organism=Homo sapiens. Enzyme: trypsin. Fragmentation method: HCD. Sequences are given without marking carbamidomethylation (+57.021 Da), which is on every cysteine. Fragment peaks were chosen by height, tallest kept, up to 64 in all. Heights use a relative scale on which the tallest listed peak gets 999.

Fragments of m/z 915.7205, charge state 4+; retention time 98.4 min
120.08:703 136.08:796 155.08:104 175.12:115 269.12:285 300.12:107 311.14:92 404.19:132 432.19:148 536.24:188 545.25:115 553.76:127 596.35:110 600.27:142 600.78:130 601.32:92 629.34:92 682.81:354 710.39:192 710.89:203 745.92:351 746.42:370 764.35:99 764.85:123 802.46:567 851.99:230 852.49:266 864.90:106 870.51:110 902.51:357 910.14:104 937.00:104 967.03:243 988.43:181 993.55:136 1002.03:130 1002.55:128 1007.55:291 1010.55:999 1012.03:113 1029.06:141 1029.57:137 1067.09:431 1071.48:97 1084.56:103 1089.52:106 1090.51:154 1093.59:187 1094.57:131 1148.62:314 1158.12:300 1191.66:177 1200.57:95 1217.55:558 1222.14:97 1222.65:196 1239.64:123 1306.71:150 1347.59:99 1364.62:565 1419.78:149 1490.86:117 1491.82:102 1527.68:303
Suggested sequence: (ac)-KDTLTEEETQFYISETVLAIDAIHQLGFIHR [firm, 99%]
Calculated mass: 3658.8519 Da; Protein match: Serine/threonine-protein kinase 38-like (STK38L, Q9Y2H1); Residues: 182-212; Observed mass: 3658.853 Da; Residues the ladder does not order: K1-T5, A22-I23, H24-L26, G27-H30
Identified fragments: 175.12 = y1; 629.34 = y5; 1007.55 = y8; 1191.66 = y10; 596.35 = y10++; 1306.71 = y11; 1419.78 = y12; 710.39 = y12++; 745.92 = y13++; 802.46 = y14++; 851.99 = y15++; 902.51 = y16++; 967.03 = y17++; 1010.55 = y18++; 1067.09 = y19++; 1148.62 = y20++; 1222.14 = y21++; 601.32 = b5; 988.43 = b8; 545.25 = b9++; 1217.55 = b10; 1364.62 = b11; 682.81 = b11++; 1527.68 = b12; 764.35 = b12++; 1002.03 = y18-NH3++; 1071.48 = b9-H2O; 536.24 = b9-H2O++; 600.27 = b10-H2O++; 1347.59 = b11-NH3; 311.14 = int. FY; 120.08 = immonium F; 136.08 = immonium Y; 710.89 = y12++ isotope; 746.42 = y13++ isotope; 764.85 = b12++ isotope; 852.49 = y15++ isotope; 1222.65 = y21++ isotope